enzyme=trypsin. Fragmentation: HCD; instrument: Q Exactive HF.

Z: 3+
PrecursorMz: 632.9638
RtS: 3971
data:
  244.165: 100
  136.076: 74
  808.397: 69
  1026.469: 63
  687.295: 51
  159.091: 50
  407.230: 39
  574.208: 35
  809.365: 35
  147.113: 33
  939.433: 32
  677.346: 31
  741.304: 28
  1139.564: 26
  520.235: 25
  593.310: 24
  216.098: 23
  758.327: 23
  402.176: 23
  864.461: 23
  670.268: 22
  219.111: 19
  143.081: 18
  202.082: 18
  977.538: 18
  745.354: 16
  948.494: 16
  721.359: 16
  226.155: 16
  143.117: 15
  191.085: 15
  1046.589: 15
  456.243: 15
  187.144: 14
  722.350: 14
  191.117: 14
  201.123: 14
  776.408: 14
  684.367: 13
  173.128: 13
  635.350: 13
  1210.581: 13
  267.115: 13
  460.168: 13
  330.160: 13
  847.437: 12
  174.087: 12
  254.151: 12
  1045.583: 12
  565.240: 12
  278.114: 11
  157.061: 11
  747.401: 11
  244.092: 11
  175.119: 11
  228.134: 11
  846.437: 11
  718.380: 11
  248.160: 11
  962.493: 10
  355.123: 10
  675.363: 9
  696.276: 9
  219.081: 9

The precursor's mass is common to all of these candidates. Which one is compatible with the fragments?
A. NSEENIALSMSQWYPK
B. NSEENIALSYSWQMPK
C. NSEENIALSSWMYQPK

NSEENIALSMSQWYPK (A).

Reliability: very strong
Peak identities: 147.113 y1 | 244.165 y2 | 407.230 y3 | 593.310 y4 | 721.359 y5 | 808.397 y6 | 939.433 y7 | 1026.469 y8 | 1139.564 y9 | 1210.581 y10 | 202.082 b2 | 460.168 b4 | 574.208 b5 | 687.295 b6 | 758.327 b7 | 226.155 y2-H2O | 670.268 b6-NH3 | 741.304 b7-NH3 | 174.087 a2 | 173.128 internal-LS-CO | 191.085 internal-SM-CO | 201.123 internal-LS | 216.098 internal-SQ | 219.081 internal-SM | 228.134 internal-NI | 244.092 internal-EN | 402.176 internal-SQW | 565.240 internal-SQWY | 136.076 immonium Y | 159.091 immonium W